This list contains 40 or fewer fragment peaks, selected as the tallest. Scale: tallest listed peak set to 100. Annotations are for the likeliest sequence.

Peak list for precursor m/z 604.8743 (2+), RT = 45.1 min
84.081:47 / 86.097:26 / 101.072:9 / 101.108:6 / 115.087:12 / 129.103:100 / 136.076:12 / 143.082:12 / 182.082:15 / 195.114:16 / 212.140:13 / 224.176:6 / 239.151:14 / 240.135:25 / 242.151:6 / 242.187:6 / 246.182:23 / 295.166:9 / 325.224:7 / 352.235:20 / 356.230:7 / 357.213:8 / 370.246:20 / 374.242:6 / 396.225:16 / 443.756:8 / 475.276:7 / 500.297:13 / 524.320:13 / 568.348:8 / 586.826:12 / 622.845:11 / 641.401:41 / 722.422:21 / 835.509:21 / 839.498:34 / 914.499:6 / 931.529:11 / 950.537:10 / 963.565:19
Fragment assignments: 246.182 (y2 +KV); 374.242 (y3 +Q); 641.401 (y6 +PGI); 839.498 (y8 +PT); 242.187 (b2 +KL); 370.246 (b3 +Q); 568.348 (b5 +PT); 722.422 (b7 +PG); 835.509 (b8 +I); 963.565 (b9 +Q); 356.230 (y3-H2O); 357.213 (y3-NH3); 950.537 (y9-NH3); 475.276 (y9-H2O++); 224.176 (b2-H2O); 352.235 (b3-H2O); 101.108 (a1); 242.151 (internal LQ); 396.225 (internal PGIQ); 524.320 (internal PGIQK); 84.081 (K-NH3 immonium); 86.097 (L/I immonium); 101.072 (Q immonium)
Ranking:
* KLQPTPGIQKV (confidence 99%)
Formula: C55H97N15O15
Monoisotopic mass: 1207.7289 Da
Precursor mass error: +4.3 ppm
Explained intensity: 56%
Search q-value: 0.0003
Organism: Homo sapiens
Neutral mass: 1207.734 Da

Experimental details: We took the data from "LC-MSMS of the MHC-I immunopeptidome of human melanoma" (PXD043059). organism=Homo sapiens. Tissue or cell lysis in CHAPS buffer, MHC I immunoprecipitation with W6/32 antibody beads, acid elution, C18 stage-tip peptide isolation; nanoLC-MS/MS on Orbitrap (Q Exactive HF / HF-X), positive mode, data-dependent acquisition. Conditions of this sample: extract: MHC class I immunoprecipitated peptides. No protease digestion was performed before the peptides were measured.